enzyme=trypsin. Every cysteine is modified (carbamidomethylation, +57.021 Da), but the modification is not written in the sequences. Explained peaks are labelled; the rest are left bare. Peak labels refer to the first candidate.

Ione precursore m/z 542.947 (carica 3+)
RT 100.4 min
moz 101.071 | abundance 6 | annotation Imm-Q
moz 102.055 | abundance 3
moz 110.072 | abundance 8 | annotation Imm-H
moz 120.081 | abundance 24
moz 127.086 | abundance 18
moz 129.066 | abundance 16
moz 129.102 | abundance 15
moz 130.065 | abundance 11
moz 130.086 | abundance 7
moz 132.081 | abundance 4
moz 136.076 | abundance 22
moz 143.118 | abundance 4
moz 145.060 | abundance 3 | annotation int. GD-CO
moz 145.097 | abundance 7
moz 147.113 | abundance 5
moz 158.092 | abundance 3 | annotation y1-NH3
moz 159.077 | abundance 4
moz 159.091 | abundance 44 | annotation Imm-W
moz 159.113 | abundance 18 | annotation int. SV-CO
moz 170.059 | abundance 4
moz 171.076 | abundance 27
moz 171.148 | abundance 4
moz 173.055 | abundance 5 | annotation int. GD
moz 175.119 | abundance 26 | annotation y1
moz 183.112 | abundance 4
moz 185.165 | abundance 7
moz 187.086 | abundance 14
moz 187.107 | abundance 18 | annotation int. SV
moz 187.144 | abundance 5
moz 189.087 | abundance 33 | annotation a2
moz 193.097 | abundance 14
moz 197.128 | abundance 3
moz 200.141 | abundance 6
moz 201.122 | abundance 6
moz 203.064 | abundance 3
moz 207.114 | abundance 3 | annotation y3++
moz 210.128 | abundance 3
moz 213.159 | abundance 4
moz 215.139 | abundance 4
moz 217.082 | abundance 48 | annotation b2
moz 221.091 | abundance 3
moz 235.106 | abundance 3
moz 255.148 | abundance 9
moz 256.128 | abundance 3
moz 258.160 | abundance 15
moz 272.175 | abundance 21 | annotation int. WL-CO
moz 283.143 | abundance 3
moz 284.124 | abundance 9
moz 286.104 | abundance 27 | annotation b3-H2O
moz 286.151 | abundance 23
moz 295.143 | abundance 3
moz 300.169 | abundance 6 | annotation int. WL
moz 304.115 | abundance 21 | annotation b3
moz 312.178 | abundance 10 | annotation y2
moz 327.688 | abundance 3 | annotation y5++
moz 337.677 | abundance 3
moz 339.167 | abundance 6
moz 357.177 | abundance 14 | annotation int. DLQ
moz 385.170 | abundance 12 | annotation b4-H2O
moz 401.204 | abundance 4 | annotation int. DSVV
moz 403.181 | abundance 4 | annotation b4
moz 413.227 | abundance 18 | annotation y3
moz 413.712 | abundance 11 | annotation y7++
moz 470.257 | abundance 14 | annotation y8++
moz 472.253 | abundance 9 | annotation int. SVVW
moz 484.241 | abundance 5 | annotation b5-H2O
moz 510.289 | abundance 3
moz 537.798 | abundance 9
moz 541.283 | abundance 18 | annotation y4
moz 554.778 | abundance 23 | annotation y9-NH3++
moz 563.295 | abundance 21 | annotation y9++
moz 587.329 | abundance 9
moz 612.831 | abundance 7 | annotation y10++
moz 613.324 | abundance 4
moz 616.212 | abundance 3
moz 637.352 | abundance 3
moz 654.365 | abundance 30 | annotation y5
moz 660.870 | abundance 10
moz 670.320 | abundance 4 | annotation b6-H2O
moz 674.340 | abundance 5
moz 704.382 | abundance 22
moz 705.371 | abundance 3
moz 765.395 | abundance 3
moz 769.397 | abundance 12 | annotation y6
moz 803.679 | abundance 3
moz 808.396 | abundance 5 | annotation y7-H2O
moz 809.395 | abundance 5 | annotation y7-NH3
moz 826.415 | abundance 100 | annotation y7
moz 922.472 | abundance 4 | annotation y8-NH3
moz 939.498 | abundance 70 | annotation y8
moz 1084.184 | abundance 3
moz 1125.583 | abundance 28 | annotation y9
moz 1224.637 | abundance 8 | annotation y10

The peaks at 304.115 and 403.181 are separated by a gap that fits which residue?
Taking the difference yields 99.066, in agreement with valine (V), residue mass 99.068.

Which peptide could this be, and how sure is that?
TDSVVWLGDLQTHR
ID confidence: confident, 99%
Runners-up: nothing close